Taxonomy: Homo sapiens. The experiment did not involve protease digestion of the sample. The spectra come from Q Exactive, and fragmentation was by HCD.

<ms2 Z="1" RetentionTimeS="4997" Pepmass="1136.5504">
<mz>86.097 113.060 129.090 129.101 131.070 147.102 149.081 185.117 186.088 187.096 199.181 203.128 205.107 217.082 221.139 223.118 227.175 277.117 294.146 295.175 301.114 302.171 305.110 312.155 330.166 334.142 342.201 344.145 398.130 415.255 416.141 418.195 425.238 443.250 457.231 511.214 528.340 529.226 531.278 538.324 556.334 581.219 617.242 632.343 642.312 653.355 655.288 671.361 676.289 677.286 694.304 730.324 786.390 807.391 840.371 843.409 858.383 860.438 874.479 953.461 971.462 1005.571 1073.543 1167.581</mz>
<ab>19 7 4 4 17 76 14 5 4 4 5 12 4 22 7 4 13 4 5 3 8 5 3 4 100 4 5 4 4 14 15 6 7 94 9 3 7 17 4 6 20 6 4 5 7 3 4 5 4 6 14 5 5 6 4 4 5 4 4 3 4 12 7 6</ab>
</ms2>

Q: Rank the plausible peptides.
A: {"SEIIIDDGQF": 0.99}

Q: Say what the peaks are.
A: 86.097 -> imm L/I | 186.088 -> internal-GQ | 199.181 -> internal-II-CO | 217.082 -> b2 | 227.175 -> internal-II | 294.146 -> y2 | 301.114 -> internal-DGQ | 302.171 -> a3 | 330.166 -> b3 | 342.201 -> internal-IID | 344.145 -> internal-IDD | 415.255 -> a4 | 416.141 -> internal-DDGQ | 443.250 -> b4 | 457.231 -> internal-IIDD | 528.340 -> a5 | 538.324 -> b5-H2O | 556.334 -> b5 | 581.219 -> y5 | 653.355 -> b6-H2O | 671.361 -> b6 | 676.289 -> y6-H2O | 694.304 -> y6 | 786.390 -> b7 | 807.391 -> y7 | 843.409 -> b8 | 953.461 -> b9-H2O | 971.462 -> b9